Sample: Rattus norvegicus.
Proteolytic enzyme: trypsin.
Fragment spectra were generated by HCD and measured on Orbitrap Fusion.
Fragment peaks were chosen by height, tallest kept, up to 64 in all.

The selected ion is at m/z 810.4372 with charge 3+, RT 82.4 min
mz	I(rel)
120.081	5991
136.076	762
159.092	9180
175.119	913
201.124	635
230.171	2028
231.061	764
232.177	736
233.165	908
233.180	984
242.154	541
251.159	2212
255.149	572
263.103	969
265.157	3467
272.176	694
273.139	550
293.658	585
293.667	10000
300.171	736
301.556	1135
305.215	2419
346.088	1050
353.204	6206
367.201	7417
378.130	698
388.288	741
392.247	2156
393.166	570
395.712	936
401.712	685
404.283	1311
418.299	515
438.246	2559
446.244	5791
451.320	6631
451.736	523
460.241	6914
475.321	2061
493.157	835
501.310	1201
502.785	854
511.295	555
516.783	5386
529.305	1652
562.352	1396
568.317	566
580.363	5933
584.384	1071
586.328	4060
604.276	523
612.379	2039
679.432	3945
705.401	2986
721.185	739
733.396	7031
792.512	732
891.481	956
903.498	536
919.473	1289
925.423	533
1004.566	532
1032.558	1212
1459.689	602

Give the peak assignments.
y1 +K(tmtpro) 451.32, y2 +E 580.36, y3 +V 679.43, y4 +I 792.51, b1 +(tmtpro)-S 392.25, b2 +H 529.31, b2++ 265.16, b3 +G 586.33, b3++ 293.67, b4 +F 733.40, b4++ 367.20, b5 +W 919.47, b5++ 460.24, b6 +L 1032.56, b6++ 516.78, y2-H2O 562.35, y6-H2O 1004.57, y6-H2O++ 502.79, b2-H2O 511.30, b3-H2O 568.32, a2 501.31, a4 705.40, a5 891.48, int DD 231.06, int FD 263.10, int WL-CO 272.18, int WL 300.17, int DDD 346.09, int FDD 378.13, int FDDD 493.16, imm. F 120.08, imm. W 159.09, tag ion 305.22

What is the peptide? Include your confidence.
(tmtpro)-SHGFWLLFDDDIVEK(tmtpro), probability 99%

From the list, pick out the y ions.
y1, y2, y3 and y4.

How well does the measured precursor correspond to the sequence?
The theoretical value, m/z 810.4381, yields a relative error of -1.1 ppm.

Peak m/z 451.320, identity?
The ion y1 accounts for m/z 451.320: the last residue (K), charge 1+.